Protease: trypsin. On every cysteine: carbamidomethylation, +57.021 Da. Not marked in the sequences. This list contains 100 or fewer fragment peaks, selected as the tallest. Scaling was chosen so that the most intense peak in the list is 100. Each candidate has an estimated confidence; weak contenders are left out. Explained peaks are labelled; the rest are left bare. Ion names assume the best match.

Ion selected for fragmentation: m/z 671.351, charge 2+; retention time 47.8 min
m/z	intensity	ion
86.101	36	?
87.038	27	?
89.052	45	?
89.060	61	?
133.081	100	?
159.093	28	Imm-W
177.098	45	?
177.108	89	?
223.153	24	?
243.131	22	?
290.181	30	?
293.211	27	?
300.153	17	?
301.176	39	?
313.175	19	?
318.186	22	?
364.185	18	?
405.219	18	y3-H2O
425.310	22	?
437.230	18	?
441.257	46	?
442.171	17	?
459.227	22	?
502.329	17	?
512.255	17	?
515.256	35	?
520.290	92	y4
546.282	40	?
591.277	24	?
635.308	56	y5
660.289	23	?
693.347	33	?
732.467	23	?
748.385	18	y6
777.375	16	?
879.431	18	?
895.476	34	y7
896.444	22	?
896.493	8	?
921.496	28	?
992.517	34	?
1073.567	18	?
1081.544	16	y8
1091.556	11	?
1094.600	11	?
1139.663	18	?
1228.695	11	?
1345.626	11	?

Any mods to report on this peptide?
None to report.

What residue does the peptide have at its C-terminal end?
Arginine, symbol R.

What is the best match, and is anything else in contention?
LFWFIDPTFR (0.99)

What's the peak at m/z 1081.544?
The identity of the m/z 1081.544 peak is y8: the last 8 residues (WFIDPTFR), charge 1+.

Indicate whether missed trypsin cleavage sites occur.
No site was missed.